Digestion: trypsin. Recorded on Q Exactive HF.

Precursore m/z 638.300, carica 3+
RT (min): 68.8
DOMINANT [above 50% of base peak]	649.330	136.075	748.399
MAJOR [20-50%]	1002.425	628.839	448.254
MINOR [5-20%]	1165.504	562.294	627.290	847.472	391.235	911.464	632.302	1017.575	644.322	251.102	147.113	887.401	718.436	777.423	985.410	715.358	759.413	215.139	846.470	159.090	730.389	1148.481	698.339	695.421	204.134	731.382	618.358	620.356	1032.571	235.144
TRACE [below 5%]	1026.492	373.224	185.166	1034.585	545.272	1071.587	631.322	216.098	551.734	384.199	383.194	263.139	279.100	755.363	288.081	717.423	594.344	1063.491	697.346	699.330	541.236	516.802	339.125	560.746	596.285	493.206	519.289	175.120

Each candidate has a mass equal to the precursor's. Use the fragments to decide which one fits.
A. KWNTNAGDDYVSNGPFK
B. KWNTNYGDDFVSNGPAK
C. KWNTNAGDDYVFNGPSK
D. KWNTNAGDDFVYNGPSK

Candidate A: KWNTNAGDDYVSNGPFK. Counting the matched b and y ions gives 13 for A, 2 for B, 10 for C and 7 for D.

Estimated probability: 99%
Identified fragments:
* 136.075 = immonium Y
* 147.113 = y1
* 159.090 = immonium W
* 216.098 = int NT
* 235.144 = int YV-28
* 251.102 = int DY-28
* 263.139 = int YV
* 279.100 = int DY
* 288.081 = int GDD
* 373.224 = y3-18
* 391.235 = y3
* 448.254 = y4
* 493.206 = b9-17^2
* 545.272 = y5-17
* 562.294 = y5
* 627.290 = b5-17
* 631.322 = y6-18
* 632.302 = p-18^3
* 644.322 = b5
* 649.330 = y6
* 697.346 = b6-18
* 715.358 = b6
* 730.389 = y7-18
* 731.382 = y7-17
* 748.399 = y7
* 887.401 = b8
* 911.464 = y8
* 985.410 = b9-17
* 1002.425 = b9
* 1026.492 = y9
* 1165.504 = b10